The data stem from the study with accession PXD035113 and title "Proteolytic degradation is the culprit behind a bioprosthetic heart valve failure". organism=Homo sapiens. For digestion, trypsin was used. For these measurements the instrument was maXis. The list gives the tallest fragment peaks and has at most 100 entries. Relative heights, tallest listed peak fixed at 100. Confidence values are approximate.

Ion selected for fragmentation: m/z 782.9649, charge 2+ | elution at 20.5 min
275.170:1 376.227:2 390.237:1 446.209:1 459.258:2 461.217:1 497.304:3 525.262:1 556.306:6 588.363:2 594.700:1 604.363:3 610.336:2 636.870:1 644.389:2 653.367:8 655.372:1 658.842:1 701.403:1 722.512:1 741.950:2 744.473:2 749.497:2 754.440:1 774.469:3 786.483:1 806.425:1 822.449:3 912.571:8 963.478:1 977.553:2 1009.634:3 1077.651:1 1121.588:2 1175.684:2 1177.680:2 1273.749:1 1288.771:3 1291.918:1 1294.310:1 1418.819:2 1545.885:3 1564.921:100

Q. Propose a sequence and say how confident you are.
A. YLIVVRPAPPPSQK
Reliability: 99%

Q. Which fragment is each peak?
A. {"275.170": "y2", "390.237": "b3", "459.258": "y4", "556.306": "y5", "636.870": "b12-H2O^2", "653.367": "y6", "701.403": "b13-NH3^2", "744.473": "b6", "912.571": "b8", "977.553": "y9", "1009.634": "b9", "1175.684": "y11", "1273.749": "b12-NH3", "1288.771": "y12", "1418.819": "b13", "1564.921": "p"}

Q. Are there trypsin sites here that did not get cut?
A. The peptide contains none.

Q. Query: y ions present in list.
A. y2, y4, y5, y6, y9, y11 and y12.